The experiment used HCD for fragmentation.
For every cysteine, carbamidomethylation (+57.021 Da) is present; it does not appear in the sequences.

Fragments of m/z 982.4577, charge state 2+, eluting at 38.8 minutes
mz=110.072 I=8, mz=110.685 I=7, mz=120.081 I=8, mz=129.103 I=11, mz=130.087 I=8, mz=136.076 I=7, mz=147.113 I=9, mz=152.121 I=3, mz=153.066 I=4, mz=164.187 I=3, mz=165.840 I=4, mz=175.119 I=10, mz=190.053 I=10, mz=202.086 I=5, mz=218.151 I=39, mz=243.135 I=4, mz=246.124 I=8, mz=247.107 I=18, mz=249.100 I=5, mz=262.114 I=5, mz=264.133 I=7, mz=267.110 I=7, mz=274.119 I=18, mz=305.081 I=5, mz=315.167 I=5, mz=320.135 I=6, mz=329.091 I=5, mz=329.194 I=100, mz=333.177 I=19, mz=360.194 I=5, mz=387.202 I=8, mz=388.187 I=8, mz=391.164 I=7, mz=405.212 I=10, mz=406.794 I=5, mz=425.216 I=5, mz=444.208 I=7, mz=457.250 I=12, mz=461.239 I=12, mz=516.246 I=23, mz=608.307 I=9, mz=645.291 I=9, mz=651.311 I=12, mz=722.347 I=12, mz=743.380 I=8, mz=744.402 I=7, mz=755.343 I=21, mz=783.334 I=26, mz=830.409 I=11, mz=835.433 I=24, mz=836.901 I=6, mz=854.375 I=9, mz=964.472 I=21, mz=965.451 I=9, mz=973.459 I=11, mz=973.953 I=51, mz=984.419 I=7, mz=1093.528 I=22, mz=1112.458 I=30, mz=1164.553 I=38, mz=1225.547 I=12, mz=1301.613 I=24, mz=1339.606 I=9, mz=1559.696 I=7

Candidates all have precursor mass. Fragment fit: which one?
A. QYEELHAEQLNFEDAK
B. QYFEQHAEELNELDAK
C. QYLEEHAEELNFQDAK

C. The b and y ions that match come to 9 for A, 4 for B and 15 for C.

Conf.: 99%
Peak identities: 147.113 -> y1 +K | 218.151 -> y2 +A | 333.177 -> y3 +D | 461.239 -> y4 +Q | 608.307 -> y5 +F | 722.347 -> y6 +N | 835.433 -> y7 +L | 964.472 -> y8 +E | 1093.528 -> y9 +E | 1164.553 -> y10 +A | 1301.613 -> y11 +H | 651.311 -> y11^2+ | 1559.696 -> y13 +EE | 836.901 -> y14^2+ +L | 405.212 -> b3 +QYL | 129.103 -> y1-H2O | 130.087 -> y1-NH3 | 315.167 -> y3-H2O | 444.208 -> y4-NH3 | 274.119 -> b2-H2O | 387.202 -> b3-H2O | 388.187 -> b3-NH3 | 516.246 -> b4-H2O | 645.291 -> b5-H2O | 783.334 -> b6-NH3 | 854.375 -> b7-NH3 | 1112.458 -> b9-NH3 | 1225.547 -> b10-NH3 | 264.133 -> a2 | 973.459 -> precursor-H2O^2+ | 973.953 -> precursor-NH3^2+ | 243.135 -> internal-LE | 249.100 -> internal-EH-H2O | 267.110 -> internal-EH | 391.164 -> internal-FQD | 110.072 -> imm H | 120.081 -> imm F | 136.076 -> imm Y